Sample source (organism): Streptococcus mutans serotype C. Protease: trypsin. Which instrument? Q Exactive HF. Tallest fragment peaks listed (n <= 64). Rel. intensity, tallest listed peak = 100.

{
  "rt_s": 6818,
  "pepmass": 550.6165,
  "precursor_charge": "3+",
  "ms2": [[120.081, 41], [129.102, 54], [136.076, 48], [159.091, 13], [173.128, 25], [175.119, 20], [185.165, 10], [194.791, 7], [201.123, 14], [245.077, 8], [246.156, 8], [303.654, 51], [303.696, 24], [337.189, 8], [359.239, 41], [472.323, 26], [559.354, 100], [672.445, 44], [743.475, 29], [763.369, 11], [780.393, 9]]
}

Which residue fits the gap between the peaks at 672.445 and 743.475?
The step is 71.030; alanine (A) has residue mass 71.037 and matches it.

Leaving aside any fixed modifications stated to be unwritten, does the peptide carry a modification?
No reportable modification.

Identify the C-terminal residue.
Arginine, written R.

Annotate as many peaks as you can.
559.35,y5
672.45,y6
120.08,Imm-F
359.24,y3
743.48,y7
472.32,y4
173.13,int. LS-28
175.12,y1
201.12,int. LS
246.16,y2
245.08,int. DE

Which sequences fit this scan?
EGLSFDEEALSLIAR (confidence 99%)

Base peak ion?
m/z: 559.354 | Ion: y5 | Description: the last 5 residues (SLIAR), charge 1+

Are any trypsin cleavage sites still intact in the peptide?
Zero.

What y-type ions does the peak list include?
y1, y2, y3, y4, y5, y6 and y7.